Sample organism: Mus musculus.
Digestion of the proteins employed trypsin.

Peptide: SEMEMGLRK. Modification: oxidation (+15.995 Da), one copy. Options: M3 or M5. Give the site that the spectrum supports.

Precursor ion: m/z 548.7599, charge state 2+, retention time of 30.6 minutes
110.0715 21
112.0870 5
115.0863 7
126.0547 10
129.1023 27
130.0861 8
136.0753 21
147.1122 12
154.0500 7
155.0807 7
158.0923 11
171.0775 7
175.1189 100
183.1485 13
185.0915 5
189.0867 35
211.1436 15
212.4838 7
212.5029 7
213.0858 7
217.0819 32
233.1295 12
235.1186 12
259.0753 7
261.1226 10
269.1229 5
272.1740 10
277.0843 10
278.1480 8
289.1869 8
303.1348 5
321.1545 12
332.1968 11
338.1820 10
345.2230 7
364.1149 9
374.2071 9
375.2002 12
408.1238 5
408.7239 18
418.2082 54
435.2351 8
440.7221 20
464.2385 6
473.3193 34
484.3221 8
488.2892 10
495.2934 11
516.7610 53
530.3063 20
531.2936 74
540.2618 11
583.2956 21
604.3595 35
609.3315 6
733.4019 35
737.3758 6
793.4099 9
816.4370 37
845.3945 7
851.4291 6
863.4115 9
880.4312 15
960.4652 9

Site = M3; peptide = SEM[Oxidation]EMGLRK. b3 at 364.1149, y5 at 604.3595 and y6 at 733.4019 can be explained by M3 but not by M5.

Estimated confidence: confident
Peak assignments: 516.76 prec-CH4SO 2+, 816.44 y7-CH4SO, 604.36 y5, 733.40 y6, 189.09 a2, 473.32 y4, 217.08 b2, 129.10 y1-H2O, 440.72 y7 2+, 408.72 y7-CH4SO 2+, 880.43 y7, 147.11 y1, 364.11 b3, 863.41 y7-NH3, 130.09 y1-NH3, 408.12 internal-M[Oxidation]EM, 112.09 Imm-R-NH3